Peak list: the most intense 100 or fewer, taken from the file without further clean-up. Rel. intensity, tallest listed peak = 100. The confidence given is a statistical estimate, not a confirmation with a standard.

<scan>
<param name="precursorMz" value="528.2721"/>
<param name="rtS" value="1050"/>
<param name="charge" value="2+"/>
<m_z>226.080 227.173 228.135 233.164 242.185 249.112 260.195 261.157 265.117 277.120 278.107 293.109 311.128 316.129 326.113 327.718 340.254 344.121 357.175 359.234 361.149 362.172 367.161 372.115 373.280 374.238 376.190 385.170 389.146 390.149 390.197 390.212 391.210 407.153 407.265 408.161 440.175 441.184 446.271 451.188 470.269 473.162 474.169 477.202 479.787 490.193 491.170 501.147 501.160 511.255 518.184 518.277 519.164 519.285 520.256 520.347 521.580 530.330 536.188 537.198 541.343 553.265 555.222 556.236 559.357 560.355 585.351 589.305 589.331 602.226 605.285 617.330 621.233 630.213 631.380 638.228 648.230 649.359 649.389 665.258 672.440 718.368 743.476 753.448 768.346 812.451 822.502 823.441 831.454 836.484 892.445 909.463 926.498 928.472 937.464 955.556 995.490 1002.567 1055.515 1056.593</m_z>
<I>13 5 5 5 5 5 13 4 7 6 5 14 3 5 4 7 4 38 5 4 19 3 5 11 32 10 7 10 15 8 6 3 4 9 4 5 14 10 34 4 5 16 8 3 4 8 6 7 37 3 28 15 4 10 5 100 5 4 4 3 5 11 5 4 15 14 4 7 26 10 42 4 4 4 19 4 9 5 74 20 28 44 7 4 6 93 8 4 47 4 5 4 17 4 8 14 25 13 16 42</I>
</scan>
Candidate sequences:
#1 ENYEFLIK (almost certain)
Matched intensity: 35%
Bond coverage: 6 of 7
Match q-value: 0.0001
Protein match: Chromo domain-containing protein 1 (CHD1, P32657)
Position in protein: 209-216
Precursor neutral mass: 1054.530 Da
Residues the ladder does not order: I7-K8
Labelled peaks:
y2	260.195
y3	373.280
y4	520.347
y5	649.389
y6	812.451
y7	926.498
b3	407.153
y2-H2O	242.185
y5-H2O	631.380
y7-NH3	909.463
b2-H2O	226.080
b3-H2O	389.146
b4-H2O	518.184
b4-NH3	519.164
b5-H2O	665.258
internal YEFL	553.265
b3-H2O isotope	390.149

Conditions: Taxon: Saccharomyces cerevisiae. Sample conditions: strain: BY4741; material: isolated vacuoles; genotype: vps35 deletion; time: stationary phase. Digestion enzyme: trypsin. For these measurements the instrument was timsTOF Pro.